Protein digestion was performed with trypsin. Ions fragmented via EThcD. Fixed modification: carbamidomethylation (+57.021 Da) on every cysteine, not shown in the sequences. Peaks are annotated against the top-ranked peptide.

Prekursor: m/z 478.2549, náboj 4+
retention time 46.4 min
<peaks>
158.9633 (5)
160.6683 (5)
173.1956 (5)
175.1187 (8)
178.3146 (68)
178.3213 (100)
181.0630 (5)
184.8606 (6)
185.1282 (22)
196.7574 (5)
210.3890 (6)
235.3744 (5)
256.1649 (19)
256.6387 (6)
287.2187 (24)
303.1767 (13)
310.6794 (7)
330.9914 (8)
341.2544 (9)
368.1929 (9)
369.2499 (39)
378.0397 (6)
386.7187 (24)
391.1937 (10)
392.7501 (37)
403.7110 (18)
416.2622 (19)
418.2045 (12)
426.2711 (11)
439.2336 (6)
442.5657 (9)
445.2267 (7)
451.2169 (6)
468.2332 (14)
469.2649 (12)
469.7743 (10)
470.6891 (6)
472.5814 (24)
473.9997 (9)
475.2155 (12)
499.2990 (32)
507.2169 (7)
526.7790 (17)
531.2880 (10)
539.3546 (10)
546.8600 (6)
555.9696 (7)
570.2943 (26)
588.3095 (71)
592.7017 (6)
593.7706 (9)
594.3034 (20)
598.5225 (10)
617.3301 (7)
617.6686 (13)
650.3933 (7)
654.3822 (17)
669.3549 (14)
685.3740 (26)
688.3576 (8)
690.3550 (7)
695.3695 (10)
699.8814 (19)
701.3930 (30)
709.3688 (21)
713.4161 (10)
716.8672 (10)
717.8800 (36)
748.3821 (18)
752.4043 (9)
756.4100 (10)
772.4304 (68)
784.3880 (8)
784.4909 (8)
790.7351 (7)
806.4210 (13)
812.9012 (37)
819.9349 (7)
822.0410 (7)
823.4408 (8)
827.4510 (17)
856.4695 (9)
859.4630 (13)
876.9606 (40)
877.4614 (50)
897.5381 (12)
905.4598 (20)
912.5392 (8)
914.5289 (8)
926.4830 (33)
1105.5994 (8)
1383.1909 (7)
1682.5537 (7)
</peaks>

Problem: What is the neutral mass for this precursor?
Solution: The expression (m/z − 1.00728) × 4 evaluates to 1908.990 Da.

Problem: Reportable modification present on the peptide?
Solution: No, nothing to report.

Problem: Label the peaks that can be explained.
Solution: y1 175.1187, c2 287.2187, c6^2 386.7187, z7^2 403.7110, c3 416.2622, precursor-NH3^4 473.9997, z9^2 526.7790, c4 531.2880, z10^2 570.2943, z15^3 594.3034, z6 669.3549, y6 685.3740, c11^2 699.8814, z13^2 748.3821, c6 772.4304, z7 806.4210, z14^2 812.9012, c7 859.4630, c15^2 876.9606, c15^2 13C 877.4614, c9 1105.5994

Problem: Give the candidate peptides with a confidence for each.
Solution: LREDIQSVFHRDPAAR (99%)

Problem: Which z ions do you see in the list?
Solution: z6, z7, z9, z10, z13, z14 and z15.

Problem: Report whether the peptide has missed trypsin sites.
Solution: Total missed: 2 (after R2 and R11).